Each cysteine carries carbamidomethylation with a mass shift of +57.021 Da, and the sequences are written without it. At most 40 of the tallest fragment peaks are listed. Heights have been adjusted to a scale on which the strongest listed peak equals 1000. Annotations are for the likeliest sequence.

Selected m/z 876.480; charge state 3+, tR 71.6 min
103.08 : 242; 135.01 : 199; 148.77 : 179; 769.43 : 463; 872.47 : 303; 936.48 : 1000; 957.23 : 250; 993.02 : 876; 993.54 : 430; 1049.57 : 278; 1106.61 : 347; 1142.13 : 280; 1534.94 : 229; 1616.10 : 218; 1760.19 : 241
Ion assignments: {"872.47": "y(16)++", "993.54": "y(18)++", "1106.61": "y(20)++", "1142.13": "y(21)++"}
Best hit: ATTAALLLEAQAATGFLVDPVRN(deam)QR
Confidence: tentative, 40%
Alternative assignments: ATTAALLLEAQAATGFLVDPVRNQ(deam)R (doubtful, 10%); ATTAALLLEAQ(deam)AATGFLVDPVRNQR (doubtful, 10%)
Localization is not certain.

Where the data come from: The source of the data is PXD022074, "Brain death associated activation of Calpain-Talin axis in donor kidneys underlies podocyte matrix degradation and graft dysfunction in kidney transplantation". Organism of origin: Homo sapiens. Protein cleavage by trypsin. The measurements were made on Q Exactive HF.